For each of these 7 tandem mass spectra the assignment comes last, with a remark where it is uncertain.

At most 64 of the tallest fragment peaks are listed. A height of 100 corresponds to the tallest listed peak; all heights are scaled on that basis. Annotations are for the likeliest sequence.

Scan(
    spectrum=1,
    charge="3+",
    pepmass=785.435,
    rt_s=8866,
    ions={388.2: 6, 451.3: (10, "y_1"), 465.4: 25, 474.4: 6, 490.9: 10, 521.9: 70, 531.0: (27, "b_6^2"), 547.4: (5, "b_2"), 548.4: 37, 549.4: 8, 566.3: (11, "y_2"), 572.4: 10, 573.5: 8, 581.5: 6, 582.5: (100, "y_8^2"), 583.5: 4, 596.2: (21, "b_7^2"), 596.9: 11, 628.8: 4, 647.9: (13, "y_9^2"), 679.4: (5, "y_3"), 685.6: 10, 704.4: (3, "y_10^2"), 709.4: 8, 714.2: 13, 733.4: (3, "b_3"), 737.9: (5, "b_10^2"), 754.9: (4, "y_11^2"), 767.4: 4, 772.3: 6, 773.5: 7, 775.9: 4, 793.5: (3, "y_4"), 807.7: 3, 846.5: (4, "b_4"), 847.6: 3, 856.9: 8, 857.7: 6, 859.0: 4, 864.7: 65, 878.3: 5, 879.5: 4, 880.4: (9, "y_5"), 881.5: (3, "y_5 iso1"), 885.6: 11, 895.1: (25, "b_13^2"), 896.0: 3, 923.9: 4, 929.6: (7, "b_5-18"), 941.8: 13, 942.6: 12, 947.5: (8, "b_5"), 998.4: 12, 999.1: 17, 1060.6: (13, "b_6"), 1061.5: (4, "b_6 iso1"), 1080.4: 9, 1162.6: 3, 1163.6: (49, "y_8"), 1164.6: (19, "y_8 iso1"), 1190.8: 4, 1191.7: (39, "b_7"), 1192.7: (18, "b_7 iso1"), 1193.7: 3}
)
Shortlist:
  [TMTpro]-LEWLTLMPN[Deamidated]ASNLDK[TMTpro] (prob. 95%)
Bond coverage: 11 of 14; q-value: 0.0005; Protein match: Extended synaptotagmin-2 (ESYT2, A0FGR8); Protein positions: 503-517; Taxon: Homo sapiens

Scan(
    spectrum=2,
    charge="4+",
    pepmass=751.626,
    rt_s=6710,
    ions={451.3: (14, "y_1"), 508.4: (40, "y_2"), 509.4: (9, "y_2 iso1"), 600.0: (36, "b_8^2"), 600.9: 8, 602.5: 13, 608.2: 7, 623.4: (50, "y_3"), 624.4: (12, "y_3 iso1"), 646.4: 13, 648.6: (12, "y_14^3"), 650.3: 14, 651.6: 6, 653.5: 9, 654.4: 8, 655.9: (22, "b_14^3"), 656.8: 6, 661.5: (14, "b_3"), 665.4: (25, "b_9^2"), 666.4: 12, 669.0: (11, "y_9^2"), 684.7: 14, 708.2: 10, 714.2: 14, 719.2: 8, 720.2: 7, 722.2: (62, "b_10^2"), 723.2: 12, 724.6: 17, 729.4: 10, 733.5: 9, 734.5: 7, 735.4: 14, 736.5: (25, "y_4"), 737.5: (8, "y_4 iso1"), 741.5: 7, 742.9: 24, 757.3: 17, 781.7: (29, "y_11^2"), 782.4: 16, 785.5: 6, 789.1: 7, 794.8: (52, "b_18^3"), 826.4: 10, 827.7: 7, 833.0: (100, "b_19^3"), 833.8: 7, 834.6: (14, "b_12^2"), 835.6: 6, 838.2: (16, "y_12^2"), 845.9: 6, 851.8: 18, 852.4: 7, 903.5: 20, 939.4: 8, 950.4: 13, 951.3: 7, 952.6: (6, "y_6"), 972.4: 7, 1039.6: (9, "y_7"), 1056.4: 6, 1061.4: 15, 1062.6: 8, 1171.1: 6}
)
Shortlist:
  [TMTpro]-LQN[Deamidated]GDLDHMIPQHC[Carbamidomethyl]SSELDGK[TMTpro] (prob. 90%)
  [TMTpro]-LQ[Deamidated]NGDLDHMIPQHC[Carbamidomethyl]SSELDGK[TMTpro] (prob. 5%)
Bond coverage: 12 of 20; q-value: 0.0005; Protein match: Metal cation symporter ZIP14 (SLC39A14, Q15043); Protein positions: 277-297; Taxon: Homo sapiens

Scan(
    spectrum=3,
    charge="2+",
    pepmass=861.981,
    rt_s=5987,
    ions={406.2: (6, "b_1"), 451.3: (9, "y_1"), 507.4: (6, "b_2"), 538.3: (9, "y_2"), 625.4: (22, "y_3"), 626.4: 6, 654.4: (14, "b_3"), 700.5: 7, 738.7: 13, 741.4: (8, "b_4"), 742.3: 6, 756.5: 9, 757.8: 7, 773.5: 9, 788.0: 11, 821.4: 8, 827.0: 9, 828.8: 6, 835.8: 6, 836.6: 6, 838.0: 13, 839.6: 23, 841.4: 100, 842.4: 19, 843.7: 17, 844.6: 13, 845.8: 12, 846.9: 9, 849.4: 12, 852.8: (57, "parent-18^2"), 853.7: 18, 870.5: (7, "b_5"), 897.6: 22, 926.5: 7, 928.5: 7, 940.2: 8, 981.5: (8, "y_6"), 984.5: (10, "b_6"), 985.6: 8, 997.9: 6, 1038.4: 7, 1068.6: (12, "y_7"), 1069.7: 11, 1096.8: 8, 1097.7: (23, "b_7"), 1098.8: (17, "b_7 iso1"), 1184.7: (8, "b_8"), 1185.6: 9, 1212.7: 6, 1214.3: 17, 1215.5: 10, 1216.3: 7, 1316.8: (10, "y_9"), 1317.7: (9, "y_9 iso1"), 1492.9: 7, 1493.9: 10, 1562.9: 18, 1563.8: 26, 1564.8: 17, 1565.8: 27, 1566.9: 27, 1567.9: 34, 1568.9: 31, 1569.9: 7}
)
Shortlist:
  [TMTpro]-TTFSENLSSK[TMTpro] via the M+1 peak (prob. 98%)
Bond coverage: 9 of 9; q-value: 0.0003; Protein match: Bridge-like lipid transfer protein family member 1 (BLTP1, Q2LD37); Protein positions: 1674-1683; Taxon: Homo sapiens

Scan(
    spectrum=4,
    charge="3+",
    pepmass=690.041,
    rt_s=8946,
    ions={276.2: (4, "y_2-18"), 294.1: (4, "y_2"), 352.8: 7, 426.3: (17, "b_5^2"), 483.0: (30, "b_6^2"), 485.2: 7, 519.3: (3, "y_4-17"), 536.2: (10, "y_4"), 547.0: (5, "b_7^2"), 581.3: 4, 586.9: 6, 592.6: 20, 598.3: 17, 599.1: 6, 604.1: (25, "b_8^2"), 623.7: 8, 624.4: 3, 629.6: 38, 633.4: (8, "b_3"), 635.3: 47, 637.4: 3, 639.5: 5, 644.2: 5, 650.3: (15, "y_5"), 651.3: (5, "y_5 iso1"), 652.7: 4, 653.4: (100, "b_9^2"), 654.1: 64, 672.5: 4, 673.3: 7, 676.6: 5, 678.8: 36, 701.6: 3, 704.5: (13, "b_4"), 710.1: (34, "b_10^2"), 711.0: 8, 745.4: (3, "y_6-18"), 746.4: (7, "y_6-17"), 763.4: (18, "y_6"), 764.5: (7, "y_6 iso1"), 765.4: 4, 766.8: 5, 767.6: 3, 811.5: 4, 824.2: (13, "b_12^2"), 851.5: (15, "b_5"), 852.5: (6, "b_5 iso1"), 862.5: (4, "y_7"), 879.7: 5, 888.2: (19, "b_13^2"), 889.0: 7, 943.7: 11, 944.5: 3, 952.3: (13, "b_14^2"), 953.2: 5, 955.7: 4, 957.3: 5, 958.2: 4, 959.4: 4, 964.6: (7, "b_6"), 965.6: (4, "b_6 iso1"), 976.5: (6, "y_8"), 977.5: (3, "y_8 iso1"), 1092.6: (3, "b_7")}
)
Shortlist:
  [TMTpro]-TNIAFLQNVLNNQQF (prob. 90%)
Bond coverage: 12 of 14; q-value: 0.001; Protein match: Pyruvate carboxylase, mitochondrial (PC, P11498); Protein positions: 457-471; Taxon: Homo sapiens

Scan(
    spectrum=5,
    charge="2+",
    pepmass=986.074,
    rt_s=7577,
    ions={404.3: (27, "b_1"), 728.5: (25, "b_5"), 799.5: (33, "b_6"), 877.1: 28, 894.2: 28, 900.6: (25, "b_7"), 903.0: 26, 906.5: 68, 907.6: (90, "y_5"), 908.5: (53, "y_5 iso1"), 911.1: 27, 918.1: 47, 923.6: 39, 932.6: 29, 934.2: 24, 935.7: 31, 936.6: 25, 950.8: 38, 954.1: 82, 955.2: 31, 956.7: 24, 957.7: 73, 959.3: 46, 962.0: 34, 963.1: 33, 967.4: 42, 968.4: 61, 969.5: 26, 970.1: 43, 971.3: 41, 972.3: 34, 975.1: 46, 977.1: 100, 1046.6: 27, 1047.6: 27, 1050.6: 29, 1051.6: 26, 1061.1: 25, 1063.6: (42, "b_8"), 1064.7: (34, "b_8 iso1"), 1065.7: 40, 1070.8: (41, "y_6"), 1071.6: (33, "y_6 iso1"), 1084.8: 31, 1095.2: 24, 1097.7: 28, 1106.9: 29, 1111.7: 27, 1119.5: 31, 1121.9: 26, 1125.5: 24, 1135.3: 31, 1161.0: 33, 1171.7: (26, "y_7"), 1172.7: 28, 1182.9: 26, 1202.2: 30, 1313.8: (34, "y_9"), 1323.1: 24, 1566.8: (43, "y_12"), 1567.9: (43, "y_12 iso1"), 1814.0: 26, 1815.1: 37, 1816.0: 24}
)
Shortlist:
  [TMTpro]-VGPVAATYPMLN[Deamidated]K[TMTpro] via the M+1 peak (prob. 65%)

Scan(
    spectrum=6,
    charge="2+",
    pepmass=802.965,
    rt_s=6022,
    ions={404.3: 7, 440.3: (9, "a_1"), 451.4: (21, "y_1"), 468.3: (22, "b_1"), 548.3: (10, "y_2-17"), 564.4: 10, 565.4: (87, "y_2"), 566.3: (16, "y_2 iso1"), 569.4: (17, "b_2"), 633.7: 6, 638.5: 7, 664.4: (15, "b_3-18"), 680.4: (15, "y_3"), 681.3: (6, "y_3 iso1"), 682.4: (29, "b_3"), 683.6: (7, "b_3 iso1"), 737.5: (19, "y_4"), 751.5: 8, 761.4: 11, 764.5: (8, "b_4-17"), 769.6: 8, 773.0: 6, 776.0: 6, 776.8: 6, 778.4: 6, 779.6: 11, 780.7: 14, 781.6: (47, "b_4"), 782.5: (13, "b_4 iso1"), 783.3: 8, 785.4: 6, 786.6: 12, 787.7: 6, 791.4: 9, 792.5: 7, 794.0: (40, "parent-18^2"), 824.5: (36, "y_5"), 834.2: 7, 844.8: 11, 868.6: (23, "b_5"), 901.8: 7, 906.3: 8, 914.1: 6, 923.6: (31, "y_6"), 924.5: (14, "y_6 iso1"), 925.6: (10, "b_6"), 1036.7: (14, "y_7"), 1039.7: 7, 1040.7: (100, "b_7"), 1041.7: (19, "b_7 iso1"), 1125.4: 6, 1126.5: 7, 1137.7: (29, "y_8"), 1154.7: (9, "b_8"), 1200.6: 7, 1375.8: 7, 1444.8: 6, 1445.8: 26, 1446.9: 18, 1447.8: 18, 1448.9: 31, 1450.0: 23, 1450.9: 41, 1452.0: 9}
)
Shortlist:
  [TMTpro]-YTIVSGN[Deamidated]NK[TMTpro] (prob. 90%)
  [TMTpro]-YTIVSGNN[Deamidated]K[TMTpro] (prob. 5%)
Bond coverage: 8 of 8; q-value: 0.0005; Protein match: Protocadherin-9 (PCDH9, Q9HC56); Protein positions: 715-723; Taxon: Homo sapiens

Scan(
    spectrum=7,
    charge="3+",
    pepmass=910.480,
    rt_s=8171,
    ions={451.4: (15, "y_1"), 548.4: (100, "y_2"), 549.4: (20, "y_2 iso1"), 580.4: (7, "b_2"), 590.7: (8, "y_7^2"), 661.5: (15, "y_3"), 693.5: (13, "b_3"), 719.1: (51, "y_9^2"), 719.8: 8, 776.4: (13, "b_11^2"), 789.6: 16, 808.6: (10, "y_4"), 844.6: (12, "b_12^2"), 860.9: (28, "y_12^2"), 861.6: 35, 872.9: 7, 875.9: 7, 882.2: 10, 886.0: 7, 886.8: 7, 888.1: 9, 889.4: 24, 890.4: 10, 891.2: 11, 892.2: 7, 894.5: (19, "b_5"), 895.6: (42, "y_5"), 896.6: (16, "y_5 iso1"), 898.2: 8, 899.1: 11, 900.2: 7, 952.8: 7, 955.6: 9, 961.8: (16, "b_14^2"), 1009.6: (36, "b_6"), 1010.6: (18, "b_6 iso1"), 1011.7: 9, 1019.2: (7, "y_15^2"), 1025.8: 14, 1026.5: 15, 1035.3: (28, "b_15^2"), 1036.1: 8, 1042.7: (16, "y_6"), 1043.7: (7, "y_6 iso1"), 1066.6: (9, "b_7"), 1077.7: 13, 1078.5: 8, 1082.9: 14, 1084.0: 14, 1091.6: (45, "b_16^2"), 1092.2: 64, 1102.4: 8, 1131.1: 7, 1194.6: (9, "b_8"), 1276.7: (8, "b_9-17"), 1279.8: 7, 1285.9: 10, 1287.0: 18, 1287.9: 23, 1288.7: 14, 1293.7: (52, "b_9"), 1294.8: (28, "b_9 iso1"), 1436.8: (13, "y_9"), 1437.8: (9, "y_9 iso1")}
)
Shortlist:
  [TMTpro]-FQISNN[Deamidated]GQVPC[Carbamidomethyl]HFSFIPK[TMTpro] (prob. 98%)
Bond coverage: 14 of 17; Protein match: Inositol polyphosphate 5-phosphatase OCRL (OCRL, Q01968); Protein positions: 587-604; Taxon: Homo sapiens

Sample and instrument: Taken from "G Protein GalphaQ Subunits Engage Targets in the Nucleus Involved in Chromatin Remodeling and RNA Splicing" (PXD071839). Species: Homo sapiens. Experimental condition: strain: HEK293A; material: cells; extract: streptavidin pulldown of biotinylated proteins; multiplexed conditions: Galphaq(Q209L)-TurboID, Galphaq(wild type)-TurboID, TurboID-CaaX control. The digesting enzyme was trypsin. MS instrument: Orbitrap Fusion | fragmentation: CID. Expect fragment mass errors of up to 0.5 m/z.